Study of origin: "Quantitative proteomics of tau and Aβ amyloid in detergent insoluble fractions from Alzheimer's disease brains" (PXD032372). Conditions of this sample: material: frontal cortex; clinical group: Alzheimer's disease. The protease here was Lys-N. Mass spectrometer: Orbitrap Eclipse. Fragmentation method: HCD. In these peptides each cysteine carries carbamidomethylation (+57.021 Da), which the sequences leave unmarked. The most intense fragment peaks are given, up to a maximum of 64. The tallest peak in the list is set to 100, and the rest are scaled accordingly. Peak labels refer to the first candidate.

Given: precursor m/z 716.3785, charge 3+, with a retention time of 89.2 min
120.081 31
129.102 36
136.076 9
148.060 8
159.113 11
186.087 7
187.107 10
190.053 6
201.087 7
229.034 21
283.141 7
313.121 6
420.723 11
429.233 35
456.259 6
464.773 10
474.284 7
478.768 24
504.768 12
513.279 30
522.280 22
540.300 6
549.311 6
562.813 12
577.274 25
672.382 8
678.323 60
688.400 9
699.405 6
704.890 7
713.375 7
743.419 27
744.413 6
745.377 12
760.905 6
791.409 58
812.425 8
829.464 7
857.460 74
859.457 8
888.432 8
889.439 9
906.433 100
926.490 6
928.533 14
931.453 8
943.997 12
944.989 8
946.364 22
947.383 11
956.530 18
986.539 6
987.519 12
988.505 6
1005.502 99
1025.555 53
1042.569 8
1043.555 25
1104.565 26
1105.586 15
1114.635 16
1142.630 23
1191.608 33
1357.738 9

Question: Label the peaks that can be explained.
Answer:
120.081,imm F
148.060,y1
159.113,int. VS-CO
186.087,int. AN
187.107,int. VS
420.723,b8-NH3++
429.233,b8++
474.284,b4
478.768,b9++
513.279,b10-H2O++
522.280,b10++
562.813,b11-H2O++
577.274,y4
672.382,b6
678.323,y5
743.419,b7
791.409,y6
829.464,a8
857.460,b8
906.433,y7
928.533,a9
943.997,b17++
956.530,b9
1005.502,y8
1025.555,b10-H2O
1043.555,b10
1104.565,y9
1114.635,a11
1142.630,b11
1191.608,y10

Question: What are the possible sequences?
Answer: AFRVPTANVSVVDLTCRLE (prob. 0.99)

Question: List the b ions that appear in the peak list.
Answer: b4, b6, b7, b8, b9, b10, b11 and b17.

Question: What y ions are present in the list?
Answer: y1, y4, y5, y6, y7, y8, y9 and y10.